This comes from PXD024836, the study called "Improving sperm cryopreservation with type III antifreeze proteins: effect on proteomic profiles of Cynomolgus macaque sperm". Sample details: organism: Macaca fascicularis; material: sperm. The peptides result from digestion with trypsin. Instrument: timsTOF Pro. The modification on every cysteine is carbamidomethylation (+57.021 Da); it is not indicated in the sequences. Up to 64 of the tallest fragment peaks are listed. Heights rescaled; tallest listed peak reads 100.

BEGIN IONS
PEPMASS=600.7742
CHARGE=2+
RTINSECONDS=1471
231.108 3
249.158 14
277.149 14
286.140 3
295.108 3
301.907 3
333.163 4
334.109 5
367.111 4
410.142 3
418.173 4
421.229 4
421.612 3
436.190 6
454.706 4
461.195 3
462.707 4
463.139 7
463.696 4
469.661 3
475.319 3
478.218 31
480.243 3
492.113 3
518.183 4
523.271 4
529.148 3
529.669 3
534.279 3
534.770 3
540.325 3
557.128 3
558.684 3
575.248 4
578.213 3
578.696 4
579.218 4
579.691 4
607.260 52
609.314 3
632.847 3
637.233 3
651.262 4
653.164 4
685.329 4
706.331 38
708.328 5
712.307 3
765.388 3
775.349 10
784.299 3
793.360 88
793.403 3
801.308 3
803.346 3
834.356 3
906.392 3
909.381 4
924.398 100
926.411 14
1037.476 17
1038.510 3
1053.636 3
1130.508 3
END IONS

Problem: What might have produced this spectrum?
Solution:
- YLMSVESSER [very high, 99%]

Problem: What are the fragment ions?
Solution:
249.158: a(2)+
277.149: b(2)+
461.195: y(4)-NH3+
462.707: y(8)++
478.218: y(4)+
607.260: y(5)+
706.331: y(6)+
775.349: y(7)-H2O+
793.360: y(7)+
906.392: y(8)-H2O+
924.398: y(8)+
1037.476: y(9)+

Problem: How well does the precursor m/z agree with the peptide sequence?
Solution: Theoretical m/z = 600.7819, thus error = -12.8 ppm.

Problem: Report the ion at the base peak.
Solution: The identity of the m/z 924.398 peak is y(8)+: the last 8 residues (MSVESSER), charge 1+.

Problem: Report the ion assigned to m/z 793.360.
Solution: The peak at m/z 793.360 comes from y(7)+, that is, the last 7 residues (SVESSER), charge 1+.